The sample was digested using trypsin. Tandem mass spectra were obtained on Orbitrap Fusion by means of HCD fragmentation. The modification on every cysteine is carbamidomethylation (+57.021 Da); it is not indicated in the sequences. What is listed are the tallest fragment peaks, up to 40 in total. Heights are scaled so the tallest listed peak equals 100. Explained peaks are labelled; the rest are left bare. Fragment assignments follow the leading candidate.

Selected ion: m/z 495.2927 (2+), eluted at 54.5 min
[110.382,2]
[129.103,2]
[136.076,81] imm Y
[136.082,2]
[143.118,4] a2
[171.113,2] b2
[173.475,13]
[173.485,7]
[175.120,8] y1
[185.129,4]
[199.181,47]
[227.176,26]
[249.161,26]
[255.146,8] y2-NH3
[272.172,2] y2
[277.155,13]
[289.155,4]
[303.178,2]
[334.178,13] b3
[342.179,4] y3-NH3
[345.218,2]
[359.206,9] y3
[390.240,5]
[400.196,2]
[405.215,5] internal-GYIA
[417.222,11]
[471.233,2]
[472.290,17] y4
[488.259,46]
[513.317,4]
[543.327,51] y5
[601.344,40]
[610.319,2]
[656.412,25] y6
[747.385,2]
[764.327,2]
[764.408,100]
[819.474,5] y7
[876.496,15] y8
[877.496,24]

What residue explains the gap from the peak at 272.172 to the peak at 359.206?
The gap equals 87.034 and corresponds to serine (S), which has a residue mass of 87.032.

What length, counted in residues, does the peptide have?
The peptide has 9 residues.

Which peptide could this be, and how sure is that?
LGYIALSPR
How sure: near certain
Probably mixed in: LLYLANAGR, 2+, precursor 495.79. Ions: 227.176 b2; 303.178 y3; 390.240 b3; 417.222 y4; 488.259 y5; 601.344 y6; 764.408 y7; 877.496 y8